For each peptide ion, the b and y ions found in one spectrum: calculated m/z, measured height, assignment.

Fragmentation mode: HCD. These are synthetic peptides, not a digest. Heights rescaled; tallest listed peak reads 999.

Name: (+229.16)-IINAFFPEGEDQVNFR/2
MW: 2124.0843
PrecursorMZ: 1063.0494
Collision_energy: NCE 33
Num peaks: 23
175.119 190 y1
322.187 50 y2
343.254 999 b1
436.230 70 y3
456.338 440 b2
535.299 50 y4
570.381 539 b3
595.775 20 y10++
641.418 589 b4
663.357 789 y5
778.384 140 y6
788.487 699 b5
935.555 559 b6
964.448 290 y8
1093.491 50 y9
1161.651 90 b8
1190.544 639 y10
1337.612 240 y11
1462.742 80 b11
1484.680 150 y12
1555.718 100 y13
1669.760 130 y14
1782.845 110 y15

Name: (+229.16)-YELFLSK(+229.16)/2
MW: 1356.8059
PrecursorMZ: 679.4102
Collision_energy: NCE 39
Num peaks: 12
376.276 490 y1
393.234 500 b1
463.308 679 y2
522.276 999 b2
576.392 480 y3
635.360 639 b3
723.460 440 y4
782.429 539 b4
836.544 270 y5
895.513 260 b5
965.587 190 y6
982.545 100 b6

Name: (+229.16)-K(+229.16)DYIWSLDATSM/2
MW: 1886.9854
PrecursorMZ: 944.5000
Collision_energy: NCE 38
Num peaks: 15
150.058 110 y1
237.090 190 y2
338.138 20 y3
587.428 80 b1
626.361 480 b6++
682.903 90 b7++
702.455 230 b2
740.416 999 b8++
775.935 110 b9++
826.458 20 b10++
865.518 160 b3
978.602 140 b4
1164.682 50 b5
1251.714 40 b6
1479.825 40 b8

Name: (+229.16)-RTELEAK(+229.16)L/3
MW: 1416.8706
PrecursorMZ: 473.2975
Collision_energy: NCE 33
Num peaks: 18
132.102 160 y1
193.639 130 b1++
244.163 80 b2++
308.684 799 b3++
365.226 140 b4++
429.748 829 b5++
465.266 260 b6++
487.319 120 b2
489.360 769 y2
560.397 999 y3
616.362 90 b3
643.895 60 b7++
689.440 529 y4
729.446 50 b4
802.524 230 y5
858.488 70 b5
929.525 70 b6
931.566 60 y6

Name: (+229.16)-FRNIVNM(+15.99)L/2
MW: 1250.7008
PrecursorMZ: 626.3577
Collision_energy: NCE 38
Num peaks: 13
132.102 40 y1
279.137 90 y2
377.239 40 b1
380.737 190 b4++
393.180 40 y3
430.271 290 b5++
487.293 999 b6++
533.340 40 b2
560.810 180 b7++
647.383 50 b3
760.467 80 b4
859.535 130 b5
973.578 160 b6

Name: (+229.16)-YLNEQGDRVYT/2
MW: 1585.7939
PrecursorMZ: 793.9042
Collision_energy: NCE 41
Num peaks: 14
283.129 100 y2
393.234 999 b1
506.318 579 b2
538.298 729 y4
620.361 679 b3
710.347 140 y6
749.403 719 b4
838.405 290 y7
877.462 370 b5
934.483 120 b6
967.448 100 y8
1049.510 599 b7
1081.491 240 y9
1194.575 300 y10

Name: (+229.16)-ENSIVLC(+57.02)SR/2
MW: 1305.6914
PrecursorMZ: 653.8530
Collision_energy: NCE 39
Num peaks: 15
175.119 999 y1
262.151 110 y2
268.136 100 y4++
359.213 230 b1
422.182 70 y3
473.256 130 b2
535.266 100 y4
560.288 310 b3
634.334 160 y5
673.372 569 b4
747.418 60 y6
772.440 619 b5
834.450 110 y7
885.524 230 b6
948.493 280 y8

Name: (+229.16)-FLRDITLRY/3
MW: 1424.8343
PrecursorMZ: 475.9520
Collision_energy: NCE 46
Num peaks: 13
182.081 80 y1
323.716 90 b3++
338.182 100 y2
377.239 999 b1
381.229 629 b4++
437.771 80 b5++
451.266 120 y3
488.295 110 b6++
490.323 380 b2
552.314 310 y4
665.398 200 y5
761.451 40 b4
780.425 140 y6

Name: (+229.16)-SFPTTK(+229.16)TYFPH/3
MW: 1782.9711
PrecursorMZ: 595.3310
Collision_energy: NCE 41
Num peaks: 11
156.077 999 y1
253.130 569 y2
317.202 290 b1
400.198 20 y3
464.271 480 b2
560.842 350 b6++
611.366 569 b7++
662.371 70 b4
692.897 290 b8++
763.419 30 b5
766.432 50 b9++